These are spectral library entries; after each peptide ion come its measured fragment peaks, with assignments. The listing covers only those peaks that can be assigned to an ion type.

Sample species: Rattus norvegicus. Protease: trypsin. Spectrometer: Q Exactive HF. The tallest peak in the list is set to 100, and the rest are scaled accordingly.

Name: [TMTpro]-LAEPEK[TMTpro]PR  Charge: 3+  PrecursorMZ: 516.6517
112.087 3 imm. R-17
175.119 11 y1
255.145 13 y2-17
272.172 13 y2
305.215 15 whole tag
390.303 5 a1
418.299 17 b1
489.336 14 b2
590.383 6 a3
618.378 35 b3
659.403 9 internal PEK[TMTpro]
704.474 12 y3
844.474 8 b5
913.543 9 y5-17
930.569 79 y5
1059.612 12 y6
1130.650 33 y7
1276.776 13 b6
1547.940 100 p
Chance of being right: 99%

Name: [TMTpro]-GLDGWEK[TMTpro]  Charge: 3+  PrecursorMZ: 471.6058
159.092 100 imm. W
216.113 3 internal GW-28
244.108 2 internal GW
305.215 15 whole tag
362.236 12 b1
447.325 5 a2
451.320 50 y1
475.320 15 b2
562.352 19 a3
580.363 33 y2
590.347 29 b3
619.375 2 a4
647.369 50 b4
805.452 6 y4-18
Chance of being right: 99%

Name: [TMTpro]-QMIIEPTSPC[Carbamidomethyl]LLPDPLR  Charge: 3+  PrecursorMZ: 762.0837
171.113 5 internal PT-28
175.119 12 y1
181.097 12 internal PT-18
199.108 5 internal PT
230.096 7 internal PC[Carbamidomethyl]-28
243.134 4 internal IE
258.091 18 internal PC[Carbamidomethyl]
268.129 13 internal PTS-18
286.140 3 internal PTS
305.214 2 whole tag
310.140 2 internal PDP
345.123 3 internal SPC[Carbamidomethyl]
367.245 2 y3-18
368.229 7 y3-17
371.175 16 internal PC[Carbamidomethyl]L
385.256 93 y3
405.278 2 a1
433.273 32 b1
458.206 2 internal SPC[Carbamidomethyl]L
484.259 6 internal PC[Carbamidomethyl]LL
500.283 3 y4
536.318 6 a2
564.313 69 b2
580.309 5 y5-17
597.335 49 y5
649.403 16 a3
677.397 100 b3
696.337 3 internal PC[Carbamidomethyl]LLPD
710.420 23 y6
790.481 56 b4
823.503 22 y7
891.528 8 a5
919.524 79 b5
983.534 19 y8
1063.563 2 y9-17
1080.587 80 y9
1099.614 2 b7-18
1117.625 4 b7
1149.608 2 y10-18
1167.620 21 y10
1186.647 6 b8-18
1204.658 4 b8
1268.667 12 y11
1347.707 5 y12-18
1365.720 42 y12
1476.751 2 y13-18
1494.762 6 y13
1607.842 2 y14
Chance of being right: 99%